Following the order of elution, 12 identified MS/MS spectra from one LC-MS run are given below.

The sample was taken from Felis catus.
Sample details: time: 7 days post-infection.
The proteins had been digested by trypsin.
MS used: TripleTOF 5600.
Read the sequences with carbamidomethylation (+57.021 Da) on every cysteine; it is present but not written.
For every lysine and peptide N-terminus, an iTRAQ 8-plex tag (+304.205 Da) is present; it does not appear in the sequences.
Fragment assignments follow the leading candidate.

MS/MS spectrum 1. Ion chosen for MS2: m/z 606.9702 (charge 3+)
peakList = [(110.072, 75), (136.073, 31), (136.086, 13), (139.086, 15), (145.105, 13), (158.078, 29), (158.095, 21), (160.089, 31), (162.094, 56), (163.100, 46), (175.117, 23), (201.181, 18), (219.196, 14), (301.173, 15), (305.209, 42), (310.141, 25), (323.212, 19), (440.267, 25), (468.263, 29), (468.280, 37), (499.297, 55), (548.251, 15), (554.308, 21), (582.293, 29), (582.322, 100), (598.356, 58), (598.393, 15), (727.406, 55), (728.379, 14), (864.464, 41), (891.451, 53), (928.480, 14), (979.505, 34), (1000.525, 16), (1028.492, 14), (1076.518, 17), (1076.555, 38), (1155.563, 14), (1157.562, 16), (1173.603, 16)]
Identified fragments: 582.32 b2 | 110.07 Imm-H | 891.45 b5 | 1076.56 y10-CH4SO | 468.28 b1 | 979.51 y9-CH4SO | 136.07 Imm-Y | 310.14 int PPD | 175.12 y1 | 158.10 y1-NH3 | 1000.53 a6 | 1157.56 b7 | 1173.60 y11-CH4SO | 928.48 y8 | 1028.49 b6
ID: YNPPDHEVVAM(ox)AR
Chance of being right: 99%

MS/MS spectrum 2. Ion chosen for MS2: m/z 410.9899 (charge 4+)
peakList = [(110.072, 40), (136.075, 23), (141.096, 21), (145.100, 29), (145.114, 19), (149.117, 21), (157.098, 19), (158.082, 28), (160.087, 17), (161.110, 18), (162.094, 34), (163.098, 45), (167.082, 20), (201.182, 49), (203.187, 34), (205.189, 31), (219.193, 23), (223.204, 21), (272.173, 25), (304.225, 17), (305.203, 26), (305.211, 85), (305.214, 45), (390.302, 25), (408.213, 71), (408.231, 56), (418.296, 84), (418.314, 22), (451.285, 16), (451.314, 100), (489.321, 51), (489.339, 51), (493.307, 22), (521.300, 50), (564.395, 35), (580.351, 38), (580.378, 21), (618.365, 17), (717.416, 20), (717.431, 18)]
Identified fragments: 451.31 y1 | 305.21 intact tag | 418.30 b1 | 489.34 b2 | 564.40 y2 | 390.30 a1 | 618.37 b3
ID: LAEPSQM(ox)LK
Chance of being right: 98%

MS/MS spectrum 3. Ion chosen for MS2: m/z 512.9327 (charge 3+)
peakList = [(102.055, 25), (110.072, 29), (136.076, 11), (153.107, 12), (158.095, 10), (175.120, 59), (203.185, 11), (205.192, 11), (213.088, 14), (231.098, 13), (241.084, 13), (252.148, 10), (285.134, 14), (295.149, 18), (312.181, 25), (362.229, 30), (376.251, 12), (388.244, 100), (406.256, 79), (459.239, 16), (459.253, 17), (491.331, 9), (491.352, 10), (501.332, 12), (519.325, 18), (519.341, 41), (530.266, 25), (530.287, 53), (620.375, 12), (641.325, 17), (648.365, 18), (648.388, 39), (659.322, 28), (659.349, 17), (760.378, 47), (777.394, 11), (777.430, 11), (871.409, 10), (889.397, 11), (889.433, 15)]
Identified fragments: 406.26 b1 | 175.12 y1 | 530.29 y4 | 760.38 y6 | 519.34 b2 | 648.39 b3 | 110.07 Imm-H | 659.32 y5 | 312.18 y2 | 102.06 Imm-E | 295.15 y2-NH3 | 641.33 y5-H2O | 459.25 y3 | 889.43 y7 | 285.13 int FH | 213.09 int ET-H2O | 231.10 int ET | 501.33 b2-H2O | 777.43 b4 | 871.41 y7-H2O | 158.10 y1-NH3 | 491.35 a2
ID: TLEETEAFHR
Chance of being right: 99%

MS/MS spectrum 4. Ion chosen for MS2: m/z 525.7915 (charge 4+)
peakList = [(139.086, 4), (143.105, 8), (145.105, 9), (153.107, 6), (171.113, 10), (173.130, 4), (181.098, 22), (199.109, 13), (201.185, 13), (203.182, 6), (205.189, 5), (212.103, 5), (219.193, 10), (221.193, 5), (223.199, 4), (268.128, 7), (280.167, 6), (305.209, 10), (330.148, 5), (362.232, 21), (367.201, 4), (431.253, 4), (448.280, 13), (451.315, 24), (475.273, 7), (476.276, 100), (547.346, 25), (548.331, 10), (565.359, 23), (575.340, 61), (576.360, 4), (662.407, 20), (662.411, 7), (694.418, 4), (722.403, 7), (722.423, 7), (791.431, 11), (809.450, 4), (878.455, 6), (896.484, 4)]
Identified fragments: 476.28 b2 | 575.34 b3 | 547.35 a3 | 451.32 y1 | 565.36 y2 | 181.10 int PT-H2O | 362.23 b1 | 448.28 a2 | 199.11 int PT | 791.43 b5-H2O | 548.33 y2-NH3 | 305.21 intact tag | 171.11 int PT-CO | 722.42 b4 | 662.41 y3 | 878.46 b6-H2O | 212.10 int PN | 809.45 b5 | 694.42 a4 | 896.48 b6
ID: GNVFSSPTVSGTPNK
Chance of being right: 99%

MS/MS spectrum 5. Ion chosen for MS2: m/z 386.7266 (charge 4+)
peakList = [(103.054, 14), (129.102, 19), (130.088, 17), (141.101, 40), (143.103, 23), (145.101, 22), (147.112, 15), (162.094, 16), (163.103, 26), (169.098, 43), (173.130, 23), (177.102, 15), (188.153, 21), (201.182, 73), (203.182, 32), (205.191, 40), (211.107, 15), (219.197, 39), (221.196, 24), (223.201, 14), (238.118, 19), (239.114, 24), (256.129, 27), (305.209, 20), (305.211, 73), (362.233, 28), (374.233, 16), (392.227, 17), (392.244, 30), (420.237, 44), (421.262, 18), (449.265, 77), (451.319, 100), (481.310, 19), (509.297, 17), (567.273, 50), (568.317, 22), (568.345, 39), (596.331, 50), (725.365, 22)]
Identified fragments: 451.32 y1 | 449.27 b2 | 305.21 intact tag | 596.33 b3 | 568.35 a3 | 392.24 b1 | 256.13 int PAS | 568.32 y8-NH3^2 | 725.37 b4 | 238.12 int PAS-H2O
ID: SGFEPASLK
Chance of being right: 99%

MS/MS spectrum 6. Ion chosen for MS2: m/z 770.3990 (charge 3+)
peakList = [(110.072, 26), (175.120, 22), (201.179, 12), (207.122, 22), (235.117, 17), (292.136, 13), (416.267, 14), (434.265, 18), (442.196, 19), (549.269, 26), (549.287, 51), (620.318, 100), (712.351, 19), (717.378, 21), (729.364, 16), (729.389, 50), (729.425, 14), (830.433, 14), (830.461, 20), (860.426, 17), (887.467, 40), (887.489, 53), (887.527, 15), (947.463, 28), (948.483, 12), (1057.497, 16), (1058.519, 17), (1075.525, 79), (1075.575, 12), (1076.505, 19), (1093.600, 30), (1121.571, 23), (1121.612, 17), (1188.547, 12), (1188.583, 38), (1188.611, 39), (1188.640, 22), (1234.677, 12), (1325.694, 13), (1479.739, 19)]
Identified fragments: 620.32 b3 | 1075.53 y9 | 549.29 b2 | 729.39 y6 | 887.47 b6 | 1188.61 y10 | 1093.60 a8 | 947.46 y8 | 110.07 Imm-H | 1121.57 b8 | 175.12 y1 | 717.38 b4 | 830.46 b5 | 712.35 y6-NH3 | 1479.74 y13 | 442.20 int PSEQ | 235.12 int PH | 860.43 y7 | 1057.50 y9-H2O | 830.43 b13-H2O^2 | 416.27 y3 | 1234.68 b9
ID: EDAPIGPHLQSMPSEQIR
Chance of being right: 99%

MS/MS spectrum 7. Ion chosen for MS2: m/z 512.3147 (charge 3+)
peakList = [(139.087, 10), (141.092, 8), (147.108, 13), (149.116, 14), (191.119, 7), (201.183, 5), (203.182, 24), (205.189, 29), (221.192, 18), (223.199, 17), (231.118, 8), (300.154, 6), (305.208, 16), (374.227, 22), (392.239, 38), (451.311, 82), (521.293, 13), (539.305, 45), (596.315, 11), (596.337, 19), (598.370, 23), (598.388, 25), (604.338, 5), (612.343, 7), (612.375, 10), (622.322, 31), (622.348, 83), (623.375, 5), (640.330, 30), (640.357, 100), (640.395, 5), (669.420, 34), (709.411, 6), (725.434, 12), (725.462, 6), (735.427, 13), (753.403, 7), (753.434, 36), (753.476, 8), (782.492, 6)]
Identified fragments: 640.36 b3 | 451.31 y1 | 539.31 b2 | 392.24 b1 | 753.43 b4 | 669.42 y3 | 305.21 intact tag | 521.29 b2-H2O | 735.43 b4-H2O | 725.43 a4 | 782.49 y4
ID: SFTIIAFK
Chance of being right: 99%

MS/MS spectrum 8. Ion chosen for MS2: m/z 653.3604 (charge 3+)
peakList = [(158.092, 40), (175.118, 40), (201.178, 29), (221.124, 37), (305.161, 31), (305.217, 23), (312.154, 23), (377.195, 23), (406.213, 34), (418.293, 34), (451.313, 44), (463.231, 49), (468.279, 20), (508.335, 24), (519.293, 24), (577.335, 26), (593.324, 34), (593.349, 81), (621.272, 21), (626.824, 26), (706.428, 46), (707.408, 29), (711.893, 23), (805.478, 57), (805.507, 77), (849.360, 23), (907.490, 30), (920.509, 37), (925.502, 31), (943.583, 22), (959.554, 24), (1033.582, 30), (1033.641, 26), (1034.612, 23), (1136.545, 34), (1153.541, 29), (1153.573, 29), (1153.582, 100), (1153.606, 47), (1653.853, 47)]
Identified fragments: 1153.58 b7 | 593.35 y5 | 805.51 y7 | 463.23 b5^2 | 706.43 y6 | 158.09 y1-NH3 | 175.12 y1 | 920.51 y8 | 406.21 y3-NH3 | 1136.55 b7-NH3 | 305.16 y2-NH3 | 626.82 b8^2 | 519.29 y4-NH3 | 711.89 b10^2 | 468.28 b1
ID: YGREDLDVLGLTFR
Chance of being right: 99%

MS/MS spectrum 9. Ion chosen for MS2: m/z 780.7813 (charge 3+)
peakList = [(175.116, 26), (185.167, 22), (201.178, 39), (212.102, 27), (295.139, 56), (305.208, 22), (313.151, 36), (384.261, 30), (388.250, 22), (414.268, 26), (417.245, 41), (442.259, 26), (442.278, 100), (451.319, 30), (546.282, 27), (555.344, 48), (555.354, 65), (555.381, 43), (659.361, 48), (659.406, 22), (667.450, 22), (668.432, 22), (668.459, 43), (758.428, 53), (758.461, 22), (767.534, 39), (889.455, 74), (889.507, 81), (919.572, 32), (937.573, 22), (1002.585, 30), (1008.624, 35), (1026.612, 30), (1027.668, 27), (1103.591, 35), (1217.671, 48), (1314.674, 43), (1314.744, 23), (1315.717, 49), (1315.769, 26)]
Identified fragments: 442.28 b1 | 889.51 b14-NH3^2 | 889.46 y7 | 555.35 b2 | 758.43 y6 | 1217.67 y10 | 659.36 y5 | 1314.67 y11 | 417.25 y3 | 1008.62 b7-H2O | 1103.59 y9 | 1026.61 b7 | 384.26 b4^2 | 1002.59 y8 | 212.10 int PN | 546.28 y4 | 175.12 y1 | 414.27 a1 | 937.57 b6-H2O | 305.21 intact tag | 668.43 b3
ID: HILVTSAPNTIMVLELER
Chance of being right: 99%

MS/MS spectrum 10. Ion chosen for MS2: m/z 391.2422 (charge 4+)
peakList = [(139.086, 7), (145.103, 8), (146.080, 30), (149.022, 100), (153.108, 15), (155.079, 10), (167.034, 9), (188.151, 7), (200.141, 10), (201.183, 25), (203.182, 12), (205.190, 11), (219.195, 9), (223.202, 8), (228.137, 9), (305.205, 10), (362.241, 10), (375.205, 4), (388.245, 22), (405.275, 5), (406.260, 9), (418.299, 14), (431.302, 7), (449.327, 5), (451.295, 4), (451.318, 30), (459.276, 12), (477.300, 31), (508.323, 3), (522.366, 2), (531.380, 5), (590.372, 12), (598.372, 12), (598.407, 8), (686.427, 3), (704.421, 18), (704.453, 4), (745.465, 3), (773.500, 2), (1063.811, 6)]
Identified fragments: 477.30 b2 | 451.32 y1 | 704.42 b4 | 590.37 b3 | 406.26 b1 | 375.21 int NLF | 686.43 b4-H2O | 745.47 y3
ID: TALNLFFK
Chance of being right: 99%

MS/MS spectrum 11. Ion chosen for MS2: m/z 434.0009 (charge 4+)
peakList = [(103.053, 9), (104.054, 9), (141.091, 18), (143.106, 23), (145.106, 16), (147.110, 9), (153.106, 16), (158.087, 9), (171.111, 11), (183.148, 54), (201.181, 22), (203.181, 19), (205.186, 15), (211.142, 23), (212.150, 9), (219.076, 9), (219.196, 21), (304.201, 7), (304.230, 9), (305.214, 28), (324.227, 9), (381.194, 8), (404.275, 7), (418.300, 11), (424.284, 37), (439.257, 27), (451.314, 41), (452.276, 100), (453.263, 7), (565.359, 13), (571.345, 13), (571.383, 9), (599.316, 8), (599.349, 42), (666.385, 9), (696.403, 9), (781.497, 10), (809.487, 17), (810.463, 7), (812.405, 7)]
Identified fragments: 452.28 b1 | 599.35 b2 | 451.31 y1 | 424.28 a1 | 305.21 intact tag | 439.26 int PLID | 809.49 b4 | 571.35 a2 | 565.36 y2 | 324.23 int PLI | 104.05 Imm-M | 696.40 b3
ID: FFPLIDMNK
Chance of being right: 99%

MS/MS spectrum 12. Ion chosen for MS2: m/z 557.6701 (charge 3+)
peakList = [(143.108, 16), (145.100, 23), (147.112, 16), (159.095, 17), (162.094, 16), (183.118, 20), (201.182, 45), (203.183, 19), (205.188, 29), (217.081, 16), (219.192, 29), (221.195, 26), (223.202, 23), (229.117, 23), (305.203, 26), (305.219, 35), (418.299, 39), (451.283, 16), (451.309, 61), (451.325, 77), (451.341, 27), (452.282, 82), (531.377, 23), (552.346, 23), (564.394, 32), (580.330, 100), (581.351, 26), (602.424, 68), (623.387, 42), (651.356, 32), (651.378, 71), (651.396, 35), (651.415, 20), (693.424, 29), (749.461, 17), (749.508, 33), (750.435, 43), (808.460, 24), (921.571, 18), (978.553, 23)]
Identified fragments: 580.33 b2 | 452.28 b1 | 451.33 y1 | 651.38 b3 | 750.44 b4 | 623.39 a3 | 564.39 y2 | 808.46 y4 | 978.55 b6 | 552.35 a2 | 921.57 y5
ID: FQAVLDELK
Chance of being right: 99%